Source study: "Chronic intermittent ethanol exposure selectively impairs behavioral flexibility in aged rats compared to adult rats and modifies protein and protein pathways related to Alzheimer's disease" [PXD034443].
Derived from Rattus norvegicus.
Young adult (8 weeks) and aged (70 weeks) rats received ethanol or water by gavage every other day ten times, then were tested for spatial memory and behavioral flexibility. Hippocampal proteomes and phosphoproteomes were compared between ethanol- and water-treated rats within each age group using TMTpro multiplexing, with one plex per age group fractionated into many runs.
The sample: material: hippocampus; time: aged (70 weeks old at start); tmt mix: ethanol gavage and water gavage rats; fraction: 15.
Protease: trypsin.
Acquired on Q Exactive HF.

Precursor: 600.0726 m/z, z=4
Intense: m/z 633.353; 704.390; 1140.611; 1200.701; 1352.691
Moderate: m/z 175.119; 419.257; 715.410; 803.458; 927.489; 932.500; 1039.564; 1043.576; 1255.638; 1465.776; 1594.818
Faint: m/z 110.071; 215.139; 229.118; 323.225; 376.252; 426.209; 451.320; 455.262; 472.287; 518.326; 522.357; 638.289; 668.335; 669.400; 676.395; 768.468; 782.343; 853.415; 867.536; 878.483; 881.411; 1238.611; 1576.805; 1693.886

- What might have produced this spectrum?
  (tmtpro)-NVDAVEIPDGRPDSGVPSLR
Probability correct: 0.99

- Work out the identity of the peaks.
  175.119 -> y1; 229.118 -> int VE; 419.257 -> b1; 426.209 -> int PDGR; 455.262 -> y4-NH3; 472.287 -> y4; 518.326 -> b2; 633.353 -> b3; 638.289 -> int PDGRPD; 668.335 -> y13-NH3 2+; 676.395 -> a4; 704.390 -> b4; 715.410 -> y7; 803.458 -> b5; 927.489 -> y9; 932.500 -> b6; 1140.611 -> y11; 1238.611 -> y12-NH3; 1255.638 -> y12; 1352.691 -> y13; 1465.776 -> y14; 1576.805 -> y15-H2O; 1594.818 -> y15; 1693.886 -> y16